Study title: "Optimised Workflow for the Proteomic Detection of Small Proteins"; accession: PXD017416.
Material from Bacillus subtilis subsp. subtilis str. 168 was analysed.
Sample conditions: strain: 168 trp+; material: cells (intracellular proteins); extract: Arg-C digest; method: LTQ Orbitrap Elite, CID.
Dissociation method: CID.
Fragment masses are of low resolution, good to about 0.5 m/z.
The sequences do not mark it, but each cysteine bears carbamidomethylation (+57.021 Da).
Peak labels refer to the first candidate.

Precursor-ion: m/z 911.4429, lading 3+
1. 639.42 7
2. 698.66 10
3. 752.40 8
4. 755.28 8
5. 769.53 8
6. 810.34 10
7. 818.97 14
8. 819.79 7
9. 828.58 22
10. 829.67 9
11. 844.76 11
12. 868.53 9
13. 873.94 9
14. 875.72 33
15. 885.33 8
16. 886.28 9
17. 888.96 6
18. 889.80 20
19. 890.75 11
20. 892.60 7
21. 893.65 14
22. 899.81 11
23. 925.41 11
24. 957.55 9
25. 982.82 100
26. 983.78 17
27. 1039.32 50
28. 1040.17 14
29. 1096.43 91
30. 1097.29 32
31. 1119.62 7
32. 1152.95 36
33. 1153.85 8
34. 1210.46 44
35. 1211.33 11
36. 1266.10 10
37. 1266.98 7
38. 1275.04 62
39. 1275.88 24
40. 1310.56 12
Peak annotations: y8 (828.58), y9 (957.55), y13^2+ (698.66), y14^2+ (755.28), y15^2+ (818.97), y16^2+ (875.72), y17^2+ (925.41), y18^2+ (982.82), y19^2+ (1039.32), y20^2+ (1096.43), y21^2+ (1152.95), y22^2+ (1210.46), y23^2+ (1275.04), y24^2+ (1310.56), y24^3+ (873.94), b7 (769.53), b6-17 (639.42), b7-17 (752.40), y8 isotope (829.67)
Sequence: IAEDLNLDVIQLHGDEEPADADALR
Conf.: 99%
Elemental formula: C116H186N32O44 | Share of listed intensity explained: 68% | From protein: N-(5'-phosphoribosyl)anthranilate isomerase (trpF, A3F3G6) | Position in protein: 72-96 | Order not shown by the fragments: H13-E16, P18-R25